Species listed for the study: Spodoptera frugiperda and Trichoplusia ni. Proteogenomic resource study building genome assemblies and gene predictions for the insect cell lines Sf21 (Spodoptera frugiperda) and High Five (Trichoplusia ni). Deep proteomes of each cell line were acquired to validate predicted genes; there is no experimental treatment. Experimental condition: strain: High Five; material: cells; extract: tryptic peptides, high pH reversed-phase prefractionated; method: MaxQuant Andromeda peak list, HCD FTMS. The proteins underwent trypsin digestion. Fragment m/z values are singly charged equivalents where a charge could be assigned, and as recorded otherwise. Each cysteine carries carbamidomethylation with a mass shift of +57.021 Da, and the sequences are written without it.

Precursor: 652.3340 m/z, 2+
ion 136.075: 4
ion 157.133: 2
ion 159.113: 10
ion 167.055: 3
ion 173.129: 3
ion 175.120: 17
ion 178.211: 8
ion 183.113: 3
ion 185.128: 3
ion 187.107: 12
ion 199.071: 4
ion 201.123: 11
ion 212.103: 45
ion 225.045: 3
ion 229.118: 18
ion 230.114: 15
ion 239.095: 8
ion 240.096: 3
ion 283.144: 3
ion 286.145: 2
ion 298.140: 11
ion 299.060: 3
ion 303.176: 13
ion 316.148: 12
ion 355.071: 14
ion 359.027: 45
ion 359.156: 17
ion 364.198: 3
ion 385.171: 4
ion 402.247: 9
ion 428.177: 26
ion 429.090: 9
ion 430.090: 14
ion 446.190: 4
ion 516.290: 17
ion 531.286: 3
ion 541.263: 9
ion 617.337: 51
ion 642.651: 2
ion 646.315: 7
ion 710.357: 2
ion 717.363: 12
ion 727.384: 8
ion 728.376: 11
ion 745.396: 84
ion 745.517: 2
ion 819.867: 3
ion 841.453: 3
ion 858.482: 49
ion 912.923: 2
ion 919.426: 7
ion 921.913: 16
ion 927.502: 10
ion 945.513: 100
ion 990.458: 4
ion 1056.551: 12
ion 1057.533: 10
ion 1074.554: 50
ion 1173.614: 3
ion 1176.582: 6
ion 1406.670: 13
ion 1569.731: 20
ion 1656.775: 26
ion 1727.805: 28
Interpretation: [Carbamyl]-SVESLQTNVQR
Match confidence: 90%
Theoretical neutral mass: 1302.6528 Da | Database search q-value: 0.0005 | Stretches of unproven order: none
Fragment annotation: 173.129 is internal SL-CO, 175.120 is y1+, 183.113 is internal SL-H2O, 201.123 is internal SL, 212.103 is b2-H2O+, 229.118 is internal VE, 230.114 is b2+, 298.140 is internal VES-H2O, 303.176 is y2+, 316.148 is internal VES, 359.156 is b3+, 364.198 is y6-H2O++, 402.247 is y3+, 428.177 is b4-H2O+, 446.190 is b4+, 516.290 is y4+, 541.263 is b5-H2O+, 617.337 is y5+, 727.384 is y6-H2O+, 728.376 is y6-NH3+, 745.396 is y6+, 841.453 is y7-NH3+, 858.482 is y7+, 927.502 is y8-H2O+, 945.513 is y8+, 1056.551 is y9-H2O+, 1057.533 is y9-NH3+, 1074.554 is y9+, 1173.614 is y10+